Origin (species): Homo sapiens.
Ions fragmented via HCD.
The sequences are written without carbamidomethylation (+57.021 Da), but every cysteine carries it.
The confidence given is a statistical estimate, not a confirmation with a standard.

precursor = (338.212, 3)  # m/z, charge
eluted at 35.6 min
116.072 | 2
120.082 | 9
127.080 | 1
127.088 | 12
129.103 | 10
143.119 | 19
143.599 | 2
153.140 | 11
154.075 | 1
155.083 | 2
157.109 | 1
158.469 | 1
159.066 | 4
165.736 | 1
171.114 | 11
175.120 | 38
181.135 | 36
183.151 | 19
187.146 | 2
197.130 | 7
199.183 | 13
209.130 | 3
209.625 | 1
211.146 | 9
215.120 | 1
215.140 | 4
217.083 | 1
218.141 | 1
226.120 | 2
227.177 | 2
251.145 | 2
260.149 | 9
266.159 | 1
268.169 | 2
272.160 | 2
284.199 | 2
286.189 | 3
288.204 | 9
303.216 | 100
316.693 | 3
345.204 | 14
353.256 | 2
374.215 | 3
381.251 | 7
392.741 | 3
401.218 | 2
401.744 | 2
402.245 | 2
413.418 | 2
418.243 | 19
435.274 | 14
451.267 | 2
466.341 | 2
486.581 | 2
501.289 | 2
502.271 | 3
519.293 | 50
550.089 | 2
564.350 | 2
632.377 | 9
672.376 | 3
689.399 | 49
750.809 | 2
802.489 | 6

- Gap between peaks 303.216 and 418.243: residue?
  Observed 115.027, residue mass 115.027, matched to aspartate (D).

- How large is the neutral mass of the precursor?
  The expression (m/z − 1.00728) × 3 evaluates to 1011.614 Da.

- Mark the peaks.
  175.120 y1 +R; 303.216 y2 +K; 418.243 y3 +D; 209.625 y3^2; 519.293 y4 +T; 260.149 y4^2; 632.377 y5 +I; 316.693 y5^2; 689.399 y6 +G; 345.204 y6^2; 802.489 y7 +L; 401.744 y7^2; 268.169 y7^3; 211.146 b2 +PL; 381.251 b4 +LG; 157.109 y1-H2O; 286.189 y2-NH3; 143.599 y2-NH3^2; 401.218 y3-NH3; 502.271 y4-NH3; 251.145 y4-H2O^2; 672.376 y6-NH3; 392.741 y7-H2O^2; 183.151 a2; 353.256 a4; 143.119 LG-CO internal; 171.114 LG internal; 187.146 IT-CO internal; 197.130 IT-H2O internal; 199.183 LL-CO internal; 215.140 IT internal; 217.083 TD internal; 227.177 LL internal; 272.160 GIT internal; 284.199 LLG internal

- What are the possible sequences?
    PLLGITDKR	firm, 99%